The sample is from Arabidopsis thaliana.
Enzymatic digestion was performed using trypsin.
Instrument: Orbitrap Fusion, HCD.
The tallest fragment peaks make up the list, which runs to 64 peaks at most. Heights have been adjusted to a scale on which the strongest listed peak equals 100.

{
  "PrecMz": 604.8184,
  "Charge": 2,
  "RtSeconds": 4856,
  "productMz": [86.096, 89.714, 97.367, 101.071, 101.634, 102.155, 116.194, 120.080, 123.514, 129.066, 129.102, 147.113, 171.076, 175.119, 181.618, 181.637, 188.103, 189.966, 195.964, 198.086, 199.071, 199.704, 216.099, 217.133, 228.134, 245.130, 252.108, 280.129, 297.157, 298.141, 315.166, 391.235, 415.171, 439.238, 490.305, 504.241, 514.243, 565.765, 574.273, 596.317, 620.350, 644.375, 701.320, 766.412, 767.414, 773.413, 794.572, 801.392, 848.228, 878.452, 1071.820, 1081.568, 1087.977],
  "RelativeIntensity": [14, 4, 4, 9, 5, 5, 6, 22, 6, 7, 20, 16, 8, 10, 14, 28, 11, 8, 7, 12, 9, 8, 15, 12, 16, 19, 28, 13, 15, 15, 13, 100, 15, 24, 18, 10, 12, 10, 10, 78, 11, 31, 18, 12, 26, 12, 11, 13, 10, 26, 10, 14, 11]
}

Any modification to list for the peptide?
No, there is none to report.

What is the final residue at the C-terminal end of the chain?
K, lysine.

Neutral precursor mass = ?
In daltons, 1207.622, from (m/z − 1.00728) × 2.

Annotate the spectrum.
* 147.113 = y1 +K
* 391.235 = y3 +PF
* 490.305 = y4 +V
* 766.412 = y6 +FE
* 216.099 = b2 +QS
* 315.166 = b3 +V
* 129.102 = y1-H2O
* 198.086 = b2-H2O
* 199.071 = b2-NH3
* 297.157 = b3-H2O
* 298.141 = b3-NH3
* 701.320 = b6-H2O
* 801.392 = b7-NH3
* 101.071 = a1
* 188.103 = a2
* 596.317 = p-NH3^2+
* 217.133 = internal-PF-CO
* 228.134 = internal-VQ
* 245.130 = internal-PF
* 120.080 = imm(F)

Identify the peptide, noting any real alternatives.
QSVQFEVPFK - near certain

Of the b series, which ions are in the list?
b2 and b3.